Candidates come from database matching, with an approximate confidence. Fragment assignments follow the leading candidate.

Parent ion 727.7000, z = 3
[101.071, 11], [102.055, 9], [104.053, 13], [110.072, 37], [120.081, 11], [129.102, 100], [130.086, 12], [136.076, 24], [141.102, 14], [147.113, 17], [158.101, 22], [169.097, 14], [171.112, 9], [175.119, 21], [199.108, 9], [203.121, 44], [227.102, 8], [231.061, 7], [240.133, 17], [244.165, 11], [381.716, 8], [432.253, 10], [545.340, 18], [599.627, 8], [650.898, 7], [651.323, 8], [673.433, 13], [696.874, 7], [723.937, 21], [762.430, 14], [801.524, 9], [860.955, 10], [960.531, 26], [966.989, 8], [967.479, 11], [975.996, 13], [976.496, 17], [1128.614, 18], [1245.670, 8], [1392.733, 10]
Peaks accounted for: 102.055 immonium E, 104.053 immonium M, 120.081 immonium F, 175.119 y1, 203.121 a2, 432.253 y3, 545.340 y4, 673.433 y5, 696.874 y11^2, 801.524 y6, 860.955 y14^2, 966.989 y16-18^2, 967.479 y16-17^2, 975.996 y16^2, 976.496 y16^2 M+1, 1245.670 y10, 1392.733 y11
Peptide: MVN(+0.98)DAEKFAEEDKKLKER (almost certain)
Elemental formula: C93H153N25O33S; Error: -0.1 ppm; Share of listed intensity explained: 36%; Protein: Endoplasmic reticulum chaperone BiP (HSPA5, P11021); Residues: 541-558; Organism: Homo sapiens; Order not fixed by the main ion series: M1-V2, N3-D4, A5-K7, A9-D12, K16-E17

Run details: This sample is of Homo sapiens origin. Conditions of this sample: material: primary fibroblasts; treatment: interleukin 1-beta; extract: cytoplasmic fraction; method: Q Exactive, data-dependent, label-free. Protease: trypsin. Fragment ions were generated by HCD.